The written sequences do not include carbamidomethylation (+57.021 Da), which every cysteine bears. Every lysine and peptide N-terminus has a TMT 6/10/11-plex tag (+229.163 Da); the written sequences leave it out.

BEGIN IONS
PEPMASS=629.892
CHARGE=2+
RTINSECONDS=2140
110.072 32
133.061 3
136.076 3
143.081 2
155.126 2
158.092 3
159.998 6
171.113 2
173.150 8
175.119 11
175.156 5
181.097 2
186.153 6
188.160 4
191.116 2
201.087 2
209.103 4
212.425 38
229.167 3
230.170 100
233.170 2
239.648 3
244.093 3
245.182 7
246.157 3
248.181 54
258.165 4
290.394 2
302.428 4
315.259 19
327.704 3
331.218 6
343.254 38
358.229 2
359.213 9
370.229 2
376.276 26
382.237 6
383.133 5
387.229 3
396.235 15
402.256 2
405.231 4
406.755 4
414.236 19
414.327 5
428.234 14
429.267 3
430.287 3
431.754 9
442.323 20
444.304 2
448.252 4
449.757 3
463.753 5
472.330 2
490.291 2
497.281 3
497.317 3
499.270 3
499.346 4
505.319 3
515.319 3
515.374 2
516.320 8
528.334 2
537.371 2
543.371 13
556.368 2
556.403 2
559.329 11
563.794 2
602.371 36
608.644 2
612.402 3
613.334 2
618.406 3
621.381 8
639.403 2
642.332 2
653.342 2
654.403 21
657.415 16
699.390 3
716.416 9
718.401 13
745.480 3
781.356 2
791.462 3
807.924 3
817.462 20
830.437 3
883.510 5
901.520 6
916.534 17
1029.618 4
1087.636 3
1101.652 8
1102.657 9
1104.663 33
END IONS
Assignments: y1 = 376.28 | y2 = 505.32 | y3 = 602.37 | y4 = 716.42 | y5 = 817.46 | y6 = 916.53 | b1 = 343.25 | b2 = 442.32 | b3 = 543.37 | b4 = 657.42 | b6 = 883.51 | y4-NH3 = 699.39 | b4-H2O = 639.40 | a1 = 315.26 | a2 = 414.33 | a3 = 515.37 | p-NH3²⁺ = 621.38 | tag ion = 230.17
Ranked matches:
* LVTNPEK, confident
Molecular formula: C51[13C]8H101N11[15N]2O16
Intensity explained: 40%
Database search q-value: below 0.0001
Precursor neutral mass: 1257.769 Da
Residues the ladder does not order: none

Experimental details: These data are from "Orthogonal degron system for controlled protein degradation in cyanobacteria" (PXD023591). Source species: Synechococcus elongatus PCC 7942 = FACHB-805. Sample details: strain: PCC 7942; method: TMT labelling, nanoLC-MS/MS Q Exactive HF-X, HCD DDA; mixed conditions: uninduced, 2 h induced, 4 h induced degron system (3 replicates each). Digest: trypsin.